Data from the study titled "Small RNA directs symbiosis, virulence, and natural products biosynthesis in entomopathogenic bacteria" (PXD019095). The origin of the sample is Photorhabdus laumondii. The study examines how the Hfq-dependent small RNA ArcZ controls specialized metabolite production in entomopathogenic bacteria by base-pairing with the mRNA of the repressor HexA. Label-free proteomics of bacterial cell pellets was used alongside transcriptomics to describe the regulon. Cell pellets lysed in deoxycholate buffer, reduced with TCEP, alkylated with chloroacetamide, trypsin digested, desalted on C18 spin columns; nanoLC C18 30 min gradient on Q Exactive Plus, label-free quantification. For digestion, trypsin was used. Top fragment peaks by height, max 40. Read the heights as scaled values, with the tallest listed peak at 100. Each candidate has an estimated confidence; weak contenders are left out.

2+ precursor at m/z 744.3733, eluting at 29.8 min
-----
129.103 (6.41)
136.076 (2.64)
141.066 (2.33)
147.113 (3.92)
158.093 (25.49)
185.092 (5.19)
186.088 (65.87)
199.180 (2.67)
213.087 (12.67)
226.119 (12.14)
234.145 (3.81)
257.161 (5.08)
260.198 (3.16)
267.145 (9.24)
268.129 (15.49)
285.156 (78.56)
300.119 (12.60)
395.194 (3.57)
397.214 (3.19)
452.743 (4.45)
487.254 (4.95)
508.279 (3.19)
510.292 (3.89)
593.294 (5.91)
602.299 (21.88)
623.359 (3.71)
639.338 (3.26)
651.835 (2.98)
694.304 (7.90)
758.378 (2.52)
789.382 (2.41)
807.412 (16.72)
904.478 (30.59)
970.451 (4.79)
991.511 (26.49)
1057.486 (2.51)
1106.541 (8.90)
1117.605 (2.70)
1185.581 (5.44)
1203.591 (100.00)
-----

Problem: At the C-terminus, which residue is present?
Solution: Lysine, i.e. K.

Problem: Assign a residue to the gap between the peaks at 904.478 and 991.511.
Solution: The distance between the peaks is 87.033, which fits the residue mass of serine (S), 87.032.

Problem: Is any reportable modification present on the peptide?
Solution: None to report.

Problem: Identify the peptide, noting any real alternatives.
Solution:
* NAVPDSPPAEIYSK	0.99

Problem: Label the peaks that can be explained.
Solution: y1-H2O 129.103; Y immonium 136.076; y1 147.113; a2 158.093; int. SP 185.092; b2 186.088; int. PD 213.087; y2 234.145; a3 257.161; b3-H2O 267.145; b3-NH3 268.129; b3 285.156; int. PDS 300.119; int. PPAE 395.194; y8++ 452.743; y9-H2O++ 487.254; int. PPAEI 508.279; y4 510.292; y11-H2O++ 593.294; y11++ 602.299; y5 639.338; y12++ 651.835; y8 904.478; y9 991.511; y10 1106.541; y11-H2O 1185.581; y11 1203.591

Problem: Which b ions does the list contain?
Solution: b2 and b3.

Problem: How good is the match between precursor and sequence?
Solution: Theory gives m/z 744.3725; the error is then +1.1 ppm.

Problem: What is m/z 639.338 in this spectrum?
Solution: The signal at m/z 639.338 corresponds to y5, namely the last 5 residues (EIYSK), charge 1+.

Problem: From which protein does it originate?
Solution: Outer membrane protein assembly factor BamD (bamD, A0A6L9JR42), residues 25 to 38.